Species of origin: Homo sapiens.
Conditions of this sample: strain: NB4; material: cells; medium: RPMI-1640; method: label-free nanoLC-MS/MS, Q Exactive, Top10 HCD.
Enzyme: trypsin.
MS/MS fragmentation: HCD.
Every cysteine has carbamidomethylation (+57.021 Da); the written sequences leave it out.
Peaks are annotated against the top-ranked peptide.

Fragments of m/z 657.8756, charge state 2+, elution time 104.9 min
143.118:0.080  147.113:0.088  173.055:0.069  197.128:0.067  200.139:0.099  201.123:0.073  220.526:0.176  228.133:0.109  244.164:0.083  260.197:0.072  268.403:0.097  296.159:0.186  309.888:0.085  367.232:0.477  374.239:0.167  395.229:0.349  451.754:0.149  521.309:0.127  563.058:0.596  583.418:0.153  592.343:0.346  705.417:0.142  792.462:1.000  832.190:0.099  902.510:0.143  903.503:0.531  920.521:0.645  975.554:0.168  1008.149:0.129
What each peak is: y_1 +K at 147.113 | y_2 +L at 260.197 | y_3 +N at 374.239 | y_4 +F at 521.309 | y_5 +A at 592.343 | y_7 +SL at 792.462 | y_8 +Q at 920.521 | b_3 +[Gln->pyro-Glu]-QLA at 296.159 | b_4 +V at 395.229 | y_8-H2O at 902.510 | y_8-NH3 at 903.503 | y_8-H2O^2+ at 451.754 | a_2 at 197.128 | a_4 at 367.232 | int VQ-CO at 200.139 | int SL at 201.123 | int VQ at 228.133
Ranking:
1. [Gln->pyro-Glu]-QLAVQSLAFNLK, 99%
Mods: cyclisation to pyroglutamate on the N-terminus
Theoretical neutral mass: 1313.7343 Da
Share of listed intensity explained: 71%
Organism: Homo sapiens
Measured neutral mass: 1313.737 Da